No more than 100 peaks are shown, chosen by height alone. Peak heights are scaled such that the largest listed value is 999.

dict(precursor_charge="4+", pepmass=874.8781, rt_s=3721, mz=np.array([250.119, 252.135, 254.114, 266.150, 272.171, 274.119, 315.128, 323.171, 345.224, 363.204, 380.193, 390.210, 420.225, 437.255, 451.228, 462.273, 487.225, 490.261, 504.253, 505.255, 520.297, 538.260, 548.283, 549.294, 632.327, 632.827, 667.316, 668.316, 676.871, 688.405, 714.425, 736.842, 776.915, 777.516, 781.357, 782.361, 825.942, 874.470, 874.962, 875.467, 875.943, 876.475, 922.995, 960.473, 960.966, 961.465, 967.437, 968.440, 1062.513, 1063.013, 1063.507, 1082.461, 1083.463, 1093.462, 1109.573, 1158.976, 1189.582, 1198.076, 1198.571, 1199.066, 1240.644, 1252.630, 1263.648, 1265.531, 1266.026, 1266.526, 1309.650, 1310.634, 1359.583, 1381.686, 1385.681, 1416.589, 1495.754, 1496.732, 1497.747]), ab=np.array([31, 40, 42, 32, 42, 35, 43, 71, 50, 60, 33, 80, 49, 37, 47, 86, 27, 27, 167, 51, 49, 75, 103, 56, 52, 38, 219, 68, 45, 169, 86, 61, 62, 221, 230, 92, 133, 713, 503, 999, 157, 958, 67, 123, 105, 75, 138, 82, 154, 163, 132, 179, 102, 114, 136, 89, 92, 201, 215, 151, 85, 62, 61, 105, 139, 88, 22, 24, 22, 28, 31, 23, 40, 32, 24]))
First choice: GSSTWFLNHSNSGGGWHSNNGMVDWNYNGTGR (possible)
Fragment annotation: 315.128 [b4-H2O], 390.210 [y4], 487.225 [y5-NH3], 504.253 [y5], 505.255 [y5 isotope], 548.283 [int TWFL], 667.316 [y6], 668.316 [y6 isotope], 781.357 [y7], 782.361 [y7 isotope], 967.437 [y8], 968.440 [y8 isotope], 1082.461 [y9], 1083.463 [y9 isotope], 1265.531 [b24^2], 1266.026 [b24^2 isotope], 1266.526 [b24^2 2nd isotope]

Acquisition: The specimen is from Mus musculus. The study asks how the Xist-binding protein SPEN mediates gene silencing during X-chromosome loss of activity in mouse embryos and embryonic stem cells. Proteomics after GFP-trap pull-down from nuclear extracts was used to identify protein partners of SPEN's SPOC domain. Proteolytic enzyme: trypsin. Fragmentation by HCD; spectra measured on Q Exactive HF-X.